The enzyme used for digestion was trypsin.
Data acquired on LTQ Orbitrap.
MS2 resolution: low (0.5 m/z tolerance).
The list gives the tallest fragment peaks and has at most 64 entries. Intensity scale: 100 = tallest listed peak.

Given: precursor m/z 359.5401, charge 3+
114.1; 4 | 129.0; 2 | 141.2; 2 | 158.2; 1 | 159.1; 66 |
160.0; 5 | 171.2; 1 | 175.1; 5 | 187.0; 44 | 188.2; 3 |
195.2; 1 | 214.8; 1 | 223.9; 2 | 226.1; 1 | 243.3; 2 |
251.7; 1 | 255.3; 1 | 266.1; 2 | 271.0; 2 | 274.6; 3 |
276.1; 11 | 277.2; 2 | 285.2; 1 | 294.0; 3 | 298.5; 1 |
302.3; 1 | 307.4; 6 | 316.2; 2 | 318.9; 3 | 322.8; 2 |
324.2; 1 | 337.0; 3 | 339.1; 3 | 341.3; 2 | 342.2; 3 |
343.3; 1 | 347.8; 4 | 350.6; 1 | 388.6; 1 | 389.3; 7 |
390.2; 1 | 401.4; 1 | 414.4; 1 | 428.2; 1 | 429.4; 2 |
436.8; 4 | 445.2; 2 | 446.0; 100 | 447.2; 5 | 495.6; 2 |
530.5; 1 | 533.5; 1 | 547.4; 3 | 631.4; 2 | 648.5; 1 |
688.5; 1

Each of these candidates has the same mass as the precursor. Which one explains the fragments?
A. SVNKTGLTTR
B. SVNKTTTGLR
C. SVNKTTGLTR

Which one? C, SVNKTTGLTR.

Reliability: 99%
Labelled peaks: {"a2": 159.1, "y1": 175.1, "b2": 187.0, "y2": 276.1, "y3": 389.3, "y3 13C": 390.2, "y8-H2O++": 436.8, "y8++": 446.0, "y5": 547.4}